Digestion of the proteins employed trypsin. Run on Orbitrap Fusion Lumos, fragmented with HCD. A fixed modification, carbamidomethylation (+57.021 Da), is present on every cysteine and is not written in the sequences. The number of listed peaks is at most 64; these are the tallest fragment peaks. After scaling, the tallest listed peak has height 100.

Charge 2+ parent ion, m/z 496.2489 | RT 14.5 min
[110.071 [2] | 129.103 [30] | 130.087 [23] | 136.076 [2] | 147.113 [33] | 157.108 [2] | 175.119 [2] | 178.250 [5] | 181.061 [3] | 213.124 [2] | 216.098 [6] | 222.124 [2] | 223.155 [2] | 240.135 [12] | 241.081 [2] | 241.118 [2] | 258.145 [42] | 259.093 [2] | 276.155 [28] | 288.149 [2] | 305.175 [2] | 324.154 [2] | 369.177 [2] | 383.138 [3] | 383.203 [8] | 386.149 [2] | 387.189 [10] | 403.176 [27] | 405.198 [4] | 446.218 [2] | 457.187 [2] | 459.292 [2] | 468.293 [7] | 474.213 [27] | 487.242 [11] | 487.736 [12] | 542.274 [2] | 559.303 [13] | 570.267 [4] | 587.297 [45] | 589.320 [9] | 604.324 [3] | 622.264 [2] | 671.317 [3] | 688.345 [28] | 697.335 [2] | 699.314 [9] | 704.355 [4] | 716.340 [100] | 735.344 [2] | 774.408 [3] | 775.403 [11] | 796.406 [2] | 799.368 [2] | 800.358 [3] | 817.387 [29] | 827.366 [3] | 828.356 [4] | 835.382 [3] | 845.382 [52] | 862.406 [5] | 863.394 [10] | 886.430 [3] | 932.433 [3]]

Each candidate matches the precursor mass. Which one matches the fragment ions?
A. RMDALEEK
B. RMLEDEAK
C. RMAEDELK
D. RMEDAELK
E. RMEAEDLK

It's A: RMDALEEK.

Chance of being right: 99%
Explained peaks:
129.103	y1-18
130.087	y1-17
147.113	y1
241.081	internal EE-18
258.145	y2-18
259.093	internal EE
276.155	y2
288.149	b2
386.149	b3-17
387.189	y3-18
403.176	b3
405.198	y3
446.218	a4
457.187	b4-17
474.213	b4
487.242	prec-18^2
487.736	prec-17^2
559.303	a5
570.267	b5-17
587.297	b5
589.320	y5
688.345	a6
699.314	b6-17
716.340	b6
817.387	a7
827.366	b7-18
828.356	b7-17
835.382	y7
845.382	b7